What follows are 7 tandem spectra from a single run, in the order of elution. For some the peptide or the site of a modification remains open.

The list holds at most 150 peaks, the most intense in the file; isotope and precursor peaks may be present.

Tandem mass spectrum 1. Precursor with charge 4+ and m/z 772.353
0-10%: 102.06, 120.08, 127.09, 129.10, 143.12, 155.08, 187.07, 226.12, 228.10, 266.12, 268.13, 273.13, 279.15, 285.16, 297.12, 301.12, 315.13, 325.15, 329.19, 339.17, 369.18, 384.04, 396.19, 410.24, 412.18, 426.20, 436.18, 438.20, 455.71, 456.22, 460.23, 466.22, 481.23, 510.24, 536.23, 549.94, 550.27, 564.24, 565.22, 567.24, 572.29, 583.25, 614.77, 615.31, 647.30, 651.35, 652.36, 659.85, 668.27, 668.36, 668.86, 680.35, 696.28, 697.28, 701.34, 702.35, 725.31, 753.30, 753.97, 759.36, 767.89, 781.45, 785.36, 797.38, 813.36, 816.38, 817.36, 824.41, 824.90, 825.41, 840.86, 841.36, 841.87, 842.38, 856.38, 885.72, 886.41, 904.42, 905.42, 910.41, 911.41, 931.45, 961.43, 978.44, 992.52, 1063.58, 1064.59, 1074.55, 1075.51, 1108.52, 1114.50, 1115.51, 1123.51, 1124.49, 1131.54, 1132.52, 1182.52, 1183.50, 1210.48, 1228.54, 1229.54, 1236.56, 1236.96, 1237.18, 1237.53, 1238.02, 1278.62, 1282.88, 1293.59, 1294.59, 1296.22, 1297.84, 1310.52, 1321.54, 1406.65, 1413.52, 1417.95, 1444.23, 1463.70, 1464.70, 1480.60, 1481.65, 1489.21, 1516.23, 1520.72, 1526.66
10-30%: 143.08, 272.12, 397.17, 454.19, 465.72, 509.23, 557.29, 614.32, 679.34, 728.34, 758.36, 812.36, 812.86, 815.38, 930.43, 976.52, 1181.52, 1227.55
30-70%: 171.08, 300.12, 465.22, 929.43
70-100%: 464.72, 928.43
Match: GLP(ox)GPP(ox)GAP(ox)GPQGFQGPP(ox)GEP(ox)GEP(ox)GGSGPMGPR
P(correct): 65%
Assigned peaks: y_3 (329.19) | y_4 (460.23) | y_5 (557.29) | y_5(2+) (279.15) | y_6 (614.32) | y_7 (701.34) | y_8 (758.36) | y_9 (815.38) | y_10 (928.43) | y_10(2+) (464.72) | y_12 (1114.50) | y_13 (1227.55) | y_16 (1526.66) | y_17(2+) (812.36) | y_18(2+) (840.86) | y_20(2+) (978.44) | b_8 (679.34) | b_13 (1131.54) | b_14 (1278.62) | b_15 (1406.65) | b_16 (1463.70) | y_9-H2O (797.38) | y_10-H2O (910.41) | y_10-H2O(2+) (455.71) | a_2 (143.12) | a_8 (651.35) | int GP-CO (127.09) | int P(ox)G-CO (143.08) | int GP (155.08) | int P(ox)G (171.08) | int GE (187.07) | int PQ (226.12) | int P(ox)GG (228.10) | int P(ox)GP (268.13) | int P(ox)GE (300.12) | int P(ox)GGS (315.13) | int GPP(ox)G (325.15) | int PP(ox)GA (339.17) | int P(ox)GPQ (396.19) | int PP(ox)GE (397.17) | int P(ox)GAP(ox)G (412.18) | int P(ox)GPP(ox)G (438.20) | int P(ox)GPP(ox)GA (509.23) | int PP(ox)GEP(ox)G (567.24) | E immonium (102.06) | F immonium (120.08) | int P(ox)GE isotope (301.12) | y_10-H2O(2+) isotope (456.22) | y_10(2+) isotope (465.22) | y_10(2+) 2nd isotope (465.72) | y_10(2+) 3rd isotope (466.22) | int P(ox)GPP(ox)GA isotope (510.24) | b_8 isotope (680.35) | y_7 isotope (702.35) | y_8 isotope (759.36) | y_17(2+) isotope (812.86) | y_17(2+) 2nd isotope (813.36) | y_9 isotope (816.38) | y_18(2+) isotope (841.36) | y_18(2+) 2nd isotope (841.87) | y_10 isotope (929.43) | y_10 2nd isotope (930.43) | y_12 isotope (1115.51) | y_13 isotope (1228.54) | y_13 2nd isotope (1229.54) | b_16 isotope (1464.70)

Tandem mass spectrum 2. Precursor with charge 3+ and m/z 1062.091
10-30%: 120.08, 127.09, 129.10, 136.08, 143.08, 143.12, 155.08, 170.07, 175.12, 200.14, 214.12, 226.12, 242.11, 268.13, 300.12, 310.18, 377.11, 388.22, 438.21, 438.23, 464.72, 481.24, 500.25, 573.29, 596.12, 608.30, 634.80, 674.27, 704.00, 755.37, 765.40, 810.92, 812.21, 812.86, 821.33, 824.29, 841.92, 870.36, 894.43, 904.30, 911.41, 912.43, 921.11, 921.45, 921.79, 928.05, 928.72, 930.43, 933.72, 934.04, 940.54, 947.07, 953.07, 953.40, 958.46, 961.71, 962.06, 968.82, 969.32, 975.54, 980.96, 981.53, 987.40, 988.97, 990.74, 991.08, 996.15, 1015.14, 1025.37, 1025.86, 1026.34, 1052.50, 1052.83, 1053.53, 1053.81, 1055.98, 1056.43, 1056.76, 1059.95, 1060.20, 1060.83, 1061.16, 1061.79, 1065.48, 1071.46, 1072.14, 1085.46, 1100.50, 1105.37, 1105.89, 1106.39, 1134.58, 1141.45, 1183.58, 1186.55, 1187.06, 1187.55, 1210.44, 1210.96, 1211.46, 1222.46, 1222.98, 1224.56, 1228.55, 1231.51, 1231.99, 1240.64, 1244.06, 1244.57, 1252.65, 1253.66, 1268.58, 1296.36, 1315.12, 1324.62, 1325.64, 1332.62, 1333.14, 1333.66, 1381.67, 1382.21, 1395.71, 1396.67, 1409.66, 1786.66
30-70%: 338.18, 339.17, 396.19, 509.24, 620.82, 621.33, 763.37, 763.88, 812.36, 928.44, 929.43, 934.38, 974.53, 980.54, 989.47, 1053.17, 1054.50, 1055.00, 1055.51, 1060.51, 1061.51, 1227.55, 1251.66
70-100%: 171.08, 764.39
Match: SEC(cam)C(cam)C(cam)DGGRGWGHQC(cam)ELC(cam)PLPGTAQYK via the M+1 peak
P(correct): 25%
Competing matches: SEC(cam)C(cam)C(cam)DGGRGWGHQ(deam)C(cam)ELC(cam)PLPGTAQYK (confidence 15%)
Assigned peaks (first sequence): y_2 (310.18) | y_3 (438.23) | y_7 (764.39) | y_9 (974.53) | y_10 (1134.58) | y_21(2+) (1186.55) | y_22(2+) (1244.06) | b_3 (377.11) | b_6 (812.21) | b_14(2+) (824.29) | b_15(2+) (904.30) | b_16(2+) (968.82) | b_17(2+) (1025.37) | b_18(2+) (1105.37) | b_20(2+) (1210.44) | y_1-H2O (129.10) | Y immonium (136.08) | y_7 isotope (765.40) | b_16(2+) isotope (969.32) | y_9 isotope (975.54) | b_17(2+) isotope (1025.86) | y_21(2+) isotope (1187.06) | y_21(2+) 2nd isotope (1187.55) | y_22(2+) isotope (1244.57)

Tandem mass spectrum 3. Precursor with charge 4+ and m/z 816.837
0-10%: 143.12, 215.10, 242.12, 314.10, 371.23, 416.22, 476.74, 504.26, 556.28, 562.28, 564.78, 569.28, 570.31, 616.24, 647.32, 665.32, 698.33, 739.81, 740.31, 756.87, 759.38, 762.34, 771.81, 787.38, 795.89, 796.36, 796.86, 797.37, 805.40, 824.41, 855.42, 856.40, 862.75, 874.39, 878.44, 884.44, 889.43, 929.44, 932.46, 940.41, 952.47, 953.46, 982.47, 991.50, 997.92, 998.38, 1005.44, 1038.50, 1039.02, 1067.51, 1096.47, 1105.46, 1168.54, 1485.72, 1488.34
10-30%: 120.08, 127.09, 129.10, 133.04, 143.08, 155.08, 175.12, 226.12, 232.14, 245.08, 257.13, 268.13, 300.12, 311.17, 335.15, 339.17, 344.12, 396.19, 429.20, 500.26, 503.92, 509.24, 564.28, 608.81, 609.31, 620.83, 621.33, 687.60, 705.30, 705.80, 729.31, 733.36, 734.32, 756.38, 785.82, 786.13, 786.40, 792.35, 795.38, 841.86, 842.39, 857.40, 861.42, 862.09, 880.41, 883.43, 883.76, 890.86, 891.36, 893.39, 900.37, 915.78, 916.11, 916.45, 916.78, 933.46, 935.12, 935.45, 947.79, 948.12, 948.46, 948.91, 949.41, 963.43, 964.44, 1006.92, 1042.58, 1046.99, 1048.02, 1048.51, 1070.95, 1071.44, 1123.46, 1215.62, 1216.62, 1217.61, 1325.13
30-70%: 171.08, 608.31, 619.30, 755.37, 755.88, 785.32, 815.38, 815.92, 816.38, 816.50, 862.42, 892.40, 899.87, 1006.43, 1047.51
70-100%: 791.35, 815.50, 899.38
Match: C(cam)NHGFILSHNNDC(cam)IDVDEC(cam)ATGN(deam)GNLC(cam)R via the M+1 peak
P(correct): 90%
Assigned peaks: y_1 (175.12) | y_2 (335.15) | y_4 (562.28) | y_5 (619.30) | y_6 (734.32) | y_7 (791.35) | y_8 (892.40) | y_9 (963.43) | y_10 (1123.46) | b_6 (729.31) | b_12(2+) (705.30) | b_13(2+) (785.32) | b_14(2+) (841.86) | b_15(2+) (899.38) | b_16(2+) (948.91) | b_17(2+) (1006.43) | b_18(2+) (1070.95) | y_8-H2O (874.39) | b_15-NH3(2+) (890.86) | b_17-NH3(2+) (997.92) | a_1 (133.04) | int NND (344.12) | F immonium (120.08) | b_13(2+) isotope (785.82) | y_7 isotope (792.35) | y_8 isotope (893.39) | b_15(2+) isotope (899.87) | b_15(2+) 2nd isotope (900.37) | b_16(2+) isotope (949.41) | b_17(2+) isotope (1006.92) | b_18(2+) isotope (1071.44)

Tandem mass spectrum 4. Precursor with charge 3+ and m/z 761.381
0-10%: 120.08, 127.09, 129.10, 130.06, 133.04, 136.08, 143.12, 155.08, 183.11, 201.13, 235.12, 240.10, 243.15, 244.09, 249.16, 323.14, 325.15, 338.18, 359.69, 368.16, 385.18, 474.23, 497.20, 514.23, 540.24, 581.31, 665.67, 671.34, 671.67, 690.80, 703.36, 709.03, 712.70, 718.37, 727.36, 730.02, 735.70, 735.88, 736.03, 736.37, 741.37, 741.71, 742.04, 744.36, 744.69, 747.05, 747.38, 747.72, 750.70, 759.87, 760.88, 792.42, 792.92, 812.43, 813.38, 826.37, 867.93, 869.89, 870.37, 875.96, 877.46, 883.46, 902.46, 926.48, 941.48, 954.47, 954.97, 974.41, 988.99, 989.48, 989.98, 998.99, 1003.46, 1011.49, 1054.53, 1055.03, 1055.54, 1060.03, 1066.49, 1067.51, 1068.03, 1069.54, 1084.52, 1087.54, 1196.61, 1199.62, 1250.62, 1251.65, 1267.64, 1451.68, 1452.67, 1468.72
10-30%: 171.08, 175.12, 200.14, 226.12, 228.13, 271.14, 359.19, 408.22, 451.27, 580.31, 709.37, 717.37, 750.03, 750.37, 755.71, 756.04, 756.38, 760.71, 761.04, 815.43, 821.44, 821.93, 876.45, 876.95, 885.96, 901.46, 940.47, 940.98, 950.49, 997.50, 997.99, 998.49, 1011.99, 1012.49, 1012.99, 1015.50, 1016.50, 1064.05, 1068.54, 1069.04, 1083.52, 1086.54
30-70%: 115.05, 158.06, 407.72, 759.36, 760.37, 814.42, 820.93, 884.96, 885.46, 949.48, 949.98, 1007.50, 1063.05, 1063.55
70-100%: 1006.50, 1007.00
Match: (carb)-NLNEQGLRDIANSPHELYR
P(correct): 90%
Assigned peaks: y_1 (175.12) | y_2 (338.18) | y_3 (451.27) | y_4 (580.31) | y_5 (717.37) | y_5(2+) (359.19) | y_6 (814.42) | y_6(2+) (407.72) | y_7 (901.46) | y_8 (1015.50) | y_9 (1086.54) | y_10 (1199.62) | y_12(2+) (735.88) | y_13(2+) (792.42) | y_14(2+) (820.93) | y_15(2+) (884.96) | y_16(2+) (949.48) | y_17(2+) (1006.50) | y_17(3+) (671.34) | y_18(2+) (1063.05) | y_18(3+) (709.03) | b_1 (158.06) | b_2 (271.14) | b_4 (514.23) | b_9 (1083.52) | b_10 (1196.61) | b_11 (1267.64) | b_13 (1468.72) | y_12-NH3(2+) (727.36) | y_15-H2O(2+) (875.96) | y_15-NH3(2+) (876.45) | y_16-H2O(2+) (940.47) | y_16-NH3(2+) (940.98) | y_17-NH3(2+) (997.99) | b_3-NH3 (368.16) | b_4-NH3 (497.20) | b_9-NH3 (1066.49) | b_11-NH3 (1250.62) | b_13-NH3 (1451.68) | a_1 (130.06) | a_2 (243.15) | precursor-NH3(3+) (755.71) | int LN-CO (200.14) | int LN (228.13) | int PH (235.12) | int NE (244.09) | Y immonium (136.08) | y_5(2+) isotope (359.69) | y_6(2+) isotope (408.22) | y_4 isotope (581.31) | y_18(3+) isotope (709.37) | y_5 isotope (718.37) | precursor-NH3(3+) isotope (756.04) | precursor-NH3(3+) 2nd isotope (756.38) | y_13(2+) isotope (792.92) | y_6 isotope (815.43) | y_14(2+) isotope (821.44) | y_14(2+) 2nd isotope (821.93) | y_15-NH3(2+) isotope (876.95) | y_15-NH3(2+) 2nd isotope (877.46) | y_15(2+) isotope (885.46) | y_15(2+) 2nd isotope (885.96) | y_7 isotope (902.46) | y_16-NH3(2+) isotope (941.48) | y_16(2+) isotope (949.98) | y_16(2+) 2nd isotope (950.49) | y_17-NH3(2+) isotope (998.49) | y_17-NH3(2+) 2nd isotope (998.99) | y_17(2+) isotope (1007.00) | y_17(2+) 2nd isotope (1007.50) | y_8 isotope (1016.50) | y_18(2+) isotope (1063.55) | y_18(2+) 2nd isotope (1064.05) | b_9 isotope (1084.52) | y_9 isotope (1087.54) | b_13-NH3 isotope (1452.67)

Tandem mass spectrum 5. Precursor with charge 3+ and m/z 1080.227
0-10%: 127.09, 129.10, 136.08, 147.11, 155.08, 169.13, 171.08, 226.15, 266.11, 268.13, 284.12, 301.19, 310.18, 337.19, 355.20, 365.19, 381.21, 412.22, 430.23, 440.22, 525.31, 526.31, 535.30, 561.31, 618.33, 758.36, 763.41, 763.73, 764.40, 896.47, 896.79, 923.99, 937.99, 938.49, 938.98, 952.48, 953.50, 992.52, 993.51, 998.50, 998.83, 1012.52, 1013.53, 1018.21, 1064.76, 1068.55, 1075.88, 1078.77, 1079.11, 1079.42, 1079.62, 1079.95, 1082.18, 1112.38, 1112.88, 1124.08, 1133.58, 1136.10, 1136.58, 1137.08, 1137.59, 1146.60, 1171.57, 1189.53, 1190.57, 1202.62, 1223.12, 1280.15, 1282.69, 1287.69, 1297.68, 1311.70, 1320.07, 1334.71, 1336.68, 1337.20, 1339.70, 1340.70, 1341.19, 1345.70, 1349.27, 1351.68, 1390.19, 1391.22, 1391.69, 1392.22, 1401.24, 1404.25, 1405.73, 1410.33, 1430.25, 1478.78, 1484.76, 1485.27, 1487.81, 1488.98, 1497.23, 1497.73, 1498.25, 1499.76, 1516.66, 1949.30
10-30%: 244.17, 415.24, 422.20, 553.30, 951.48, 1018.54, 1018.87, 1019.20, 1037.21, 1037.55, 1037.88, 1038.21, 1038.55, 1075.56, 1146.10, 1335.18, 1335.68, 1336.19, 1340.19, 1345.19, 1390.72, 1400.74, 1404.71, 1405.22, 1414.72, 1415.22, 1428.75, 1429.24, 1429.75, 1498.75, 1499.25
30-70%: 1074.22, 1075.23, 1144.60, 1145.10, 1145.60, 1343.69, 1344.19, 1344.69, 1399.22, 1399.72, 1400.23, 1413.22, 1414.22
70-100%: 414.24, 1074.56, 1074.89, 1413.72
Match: EGPVGLP(ox)GIDGRP(ox)GPIGPAGPRGEAGNIGFP(ox)GPK
P(correct): 35%
Assigned peaks: y_1 (147.11) | y_2 (244.17) | y_3 (301.19) | y_4 (414.24) | y_5 (561.31) | y_6 (618.33) | y_24(2+) (1144.60) | y_28(2+) (1343.69) | y_30(2+) (1428.75) | y_32(3+) (1018.21) | y_33(3+) (1037.21) | b_3 (284.12) | b_5 (440.22) | b_6 (553.30) | b_10 (951.48) | b_29(2+) (1339.70) | b_30(2+) (1413.22) | y_1-H2O (129.10) | y_2-H2O (226.15) | y_28-NH3(2+) (1335.18) | b_3-H2O (266.11) | b_4-H2O (365.19) | b_5-H2O (422.20) | b_16-NH3(2+) (764.40) | b_21-H2O(2+) (953.50) | b_30-NH3(2+) (1404.71) | a_5 (412.22) | a_6 (525.31) | precursor-H2O(3+) (1074.22) | int GP-CO (127.09) | int GP (155.08) | int P(ox)G (171.08) | int P(ox)GP (268.13) | int P(ox)GPI (381.21) | y_4 isotope (415.24) | a_6 isotope (526.31) | b_10 isotope (952.48) | y_33(3+) isotope (1037.55) | y_33(3+) 2nd isotope (1037.88) | precursor-H2O(3+) isotope (1074.56) | precursor-H2O(3+) 2nd isotope (1074.89) | precursor-H2O(3+) 3rd isotope (1075.23) | y_24(2+) isotope (1145.10) | y_24(2+) 2nd isotope (1145.60) | y_24(2+) 3rd isotope (1146.10) | y_28-NH3(2+) isotope (1335.68) | y_28-NH3(2+) 2nd isotope (1336.19) | y_28-NH3(2+) 3rd isotope (1336.68) | b_29(2+) isotope (1340.19) | b_29(2+) 2nd isotope (1340.70) | y_28(2+) isotope (1344.19) | y_28(2+) 2nd isotope (1344.69) | y_28(2+) 3rd isotope (1345.19) | b_30-NH3(2+) isotope (1405.22) | b_30-NH3(2+) 2nd isotope (1405.73) | b_30(2+) isotope (1413.72) | b_30(2+) 2nd isotope (1414.22) | b_30(2+) 3rd isotope (1414.72) | y_30(2+) isotope (1429.24) | y_30(2+) 2nd isotope (1429.75) | y_30(2+) 3rd isotope (1430.25)

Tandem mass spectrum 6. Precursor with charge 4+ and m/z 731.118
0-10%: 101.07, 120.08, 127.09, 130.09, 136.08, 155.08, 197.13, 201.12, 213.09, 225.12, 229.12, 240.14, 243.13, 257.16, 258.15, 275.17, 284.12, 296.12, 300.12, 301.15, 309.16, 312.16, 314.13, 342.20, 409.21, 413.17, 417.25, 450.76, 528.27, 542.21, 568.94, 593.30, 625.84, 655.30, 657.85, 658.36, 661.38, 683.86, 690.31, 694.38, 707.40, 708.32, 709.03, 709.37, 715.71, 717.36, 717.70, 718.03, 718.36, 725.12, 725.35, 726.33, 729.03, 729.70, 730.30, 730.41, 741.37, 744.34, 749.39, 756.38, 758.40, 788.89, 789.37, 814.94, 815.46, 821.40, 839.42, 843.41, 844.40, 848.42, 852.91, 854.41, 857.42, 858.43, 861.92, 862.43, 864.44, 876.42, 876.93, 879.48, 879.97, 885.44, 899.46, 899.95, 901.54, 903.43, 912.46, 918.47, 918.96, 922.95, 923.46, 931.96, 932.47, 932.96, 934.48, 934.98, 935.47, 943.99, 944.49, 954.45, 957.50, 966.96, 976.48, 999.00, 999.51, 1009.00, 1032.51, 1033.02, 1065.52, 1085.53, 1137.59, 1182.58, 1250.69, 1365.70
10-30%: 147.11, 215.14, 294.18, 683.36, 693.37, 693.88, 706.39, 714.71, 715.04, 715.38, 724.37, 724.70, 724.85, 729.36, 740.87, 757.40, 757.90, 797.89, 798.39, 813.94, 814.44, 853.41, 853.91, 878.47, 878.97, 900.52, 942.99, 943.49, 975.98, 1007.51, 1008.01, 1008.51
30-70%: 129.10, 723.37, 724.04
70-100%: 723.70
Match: EISPDTTLLDLQNN(deam)DISELRKDDFK via the M+1 peak
P(correct): 90%
Assigned peaks: y_1 (147.11) | y_2 (294.18) | y_3 (409.21) | y_9 (1137.59) | y_10 (1250.69) | y_10(2+) (625.84) | y_11 (1365.70) | y_11(2+) (683.36) | y_12(2+) (740.87) | y_13(2+) (797.89) | y_14(2+) (861.92) | y_15(2+) (918.47) | y_16(2+) (975.98) | y_17(2+) (1032.51) | y_22(3+) (864.44) | b_2 (243.13) | b_7 (744.34) | b_8 (857.42) | b_10 (1085.53) | b_23(3+) (876.42) | y_1-H2O (129.10) | y_1-NH3 (130.09) | y_13-H2O(2+) (788.89) | y_13-NH3(2+) (789.37) | y_14-H2O(2+) (852.91) | y_14-NH3(2+) (853.41) | y_16-H2O(2+) (966.96) | b_2-H2O (225.12) | b_3-H2O (312.16) | b_7-H2O (726.33) | b_8-H2O (839.42) | a_2 (215.14) | int PDT-H2O (296.12) | int SPD (300.12) | int PDT (314.13) | int LLD (342.20) | int PDTTL (528.27) | Q immonium (101.07) | F immonium (120.08) | y_11(2+) isotope (683.86) | y_12(2+) isotope (741.37) | y_13(2+) isotope (798.39) | y_14-NH3(2+) isotope (853.91) | y_14-NH3(2+) 2nd isotope (854.41) | b_8 isotope (858.43) | y_15(2+) isotope (918.96) | y_16(2+) isotope (976.48) | y_17(2+) isotope (1033.02)

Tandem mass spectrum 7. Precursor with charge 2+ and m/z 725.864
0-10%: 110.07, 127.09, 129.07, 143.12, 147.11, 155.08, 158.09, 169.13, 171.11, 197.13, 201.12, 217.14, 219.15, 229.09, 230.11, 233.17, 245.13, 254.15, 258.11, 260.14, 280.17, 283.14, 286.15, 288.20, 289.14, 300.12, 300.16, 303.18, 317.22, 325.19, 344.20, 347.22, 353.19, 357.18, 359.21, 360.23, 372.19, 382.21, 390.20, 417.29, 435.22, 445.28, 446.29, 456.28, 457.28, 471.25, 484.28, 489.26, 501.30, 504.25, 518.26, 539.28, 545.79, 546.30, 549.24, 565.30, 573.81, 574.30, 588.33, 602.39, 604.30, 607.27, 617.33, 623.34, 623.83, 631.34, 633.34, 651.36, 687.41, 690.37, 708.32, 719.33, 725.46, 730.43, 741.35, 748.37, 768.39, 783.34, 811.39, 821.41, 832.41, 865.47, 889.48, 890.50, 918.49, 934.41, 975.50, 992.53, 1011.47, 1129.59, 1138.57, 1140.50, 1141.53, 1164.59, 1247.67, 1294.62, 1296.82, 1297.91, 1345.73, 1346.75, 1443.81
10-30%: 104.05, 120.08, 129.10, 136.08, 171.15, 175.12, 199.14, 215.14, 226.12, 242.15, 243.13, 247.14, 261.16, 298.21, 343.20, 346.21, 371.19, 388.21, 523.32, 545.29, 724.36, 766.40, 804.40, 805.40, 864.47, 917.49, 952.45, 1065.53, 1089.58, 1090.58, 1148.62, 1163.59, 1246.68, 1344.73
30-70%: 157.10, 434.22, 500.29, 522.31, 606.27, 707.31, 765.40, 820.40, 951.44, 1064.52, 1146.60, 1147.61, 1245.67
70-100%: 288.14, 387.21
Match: (carb)-IMVLMLTGDMQR
P(correct): 90%
Assigned peaks: y_1 (175.12) | y_2 (303.18) | y_3 (434.22) | y_4 (549.24) | y_5 (606.27) | y_6 (707.31) | y_7 (820.40) | y_8 (951.44) | y_9 (1064.52) | y_10 (1163.59) | y_11 (1294.62) | b_1 (157.10) | b_2 (288.14) | b_3 (387.21) | b_4 (500.29) | y_1-NH3 (158.09) | y_2-NH3 (286.15) | y_8-NH3 (934.41) | a_1 (129.10) | a_2 (260.14) | a_3 (359.21) | int LT-H2O (197.13) | int LT (215.14) | int LM-CO (217.14) | int LM (245.13) | int MVL (344.20) | int VLML (457.28) | M immonium (104.05) | b_2 isotope (289.14) | b_3 isotope (388.21) | y_3 isotope (435.22) | y_5 isotope (607.27) | y_6 isotope (708.32) | y_7 isotope (821.41) | y_9 isotope (1065.53) | y_10 isotope (1164.59)

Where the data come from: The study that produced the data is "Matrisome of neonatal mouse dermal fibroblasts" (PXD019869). The sample comes from Mus musculus. Experimental condition: material: extracellular matrix deposited by neonatal dermal fibroblasts; genotype: wild type; extract: decellularized matrix, urea solubilized, deglycosylated, Lys-C/trypsin digest. Cleavage enzyme: trypsin. Acquisition instrument: LTQ Orbitrap Velos.